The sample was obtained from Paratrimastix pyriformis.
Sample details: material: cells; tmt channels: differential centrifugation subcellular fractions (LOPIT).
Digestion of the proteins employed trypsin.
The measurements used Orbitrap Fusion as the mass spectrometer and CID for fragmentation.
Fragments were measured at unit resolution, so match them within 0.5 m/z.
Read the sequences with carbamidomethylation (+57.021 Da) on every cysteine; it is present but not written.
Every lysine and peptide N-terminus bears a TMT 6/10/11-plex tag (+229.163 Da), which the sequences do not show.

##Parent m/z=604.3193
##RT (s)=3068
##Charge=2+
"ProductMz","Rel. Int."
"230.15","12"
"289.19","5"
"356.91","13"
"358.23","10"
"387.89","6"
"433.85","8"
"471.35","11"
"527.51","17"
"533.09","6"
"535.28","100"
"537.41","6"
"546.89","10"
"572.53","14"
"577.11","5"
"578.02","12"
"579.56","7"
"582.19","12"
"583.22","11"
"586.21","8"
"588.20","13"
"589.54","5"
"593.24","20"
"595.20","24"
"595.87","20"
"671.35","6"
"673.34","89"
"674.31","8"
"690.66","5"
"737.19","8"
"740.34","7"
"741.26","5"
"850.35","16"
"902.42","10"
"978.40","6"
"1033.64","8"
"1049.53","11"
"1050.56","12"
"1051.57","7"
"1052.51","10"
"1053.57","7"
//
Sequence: QLSDTQMR - 99%
Modifications: only the fixed ones; Formula: C46[13C]4H87N14[15N]O17S; Precursor mass error: +0.9 ppm; Share of listed intensity explained: 51%; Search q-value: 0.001; Measured neutral mass: 1206.624 Da; Order taken from the database: S3-D4, T5-Q6
Peak identities:
535.28,y4
737.19,y6 +SD
850.35,y7 +L
358.23,b1 +Q
471.35,b2 +L
673.34,b4 +SD
902.42,b6 +TQ
1033.64,b7 +M
289.19,y2-NH3
595.20,prec-H2O^2
674.31,b4 M+1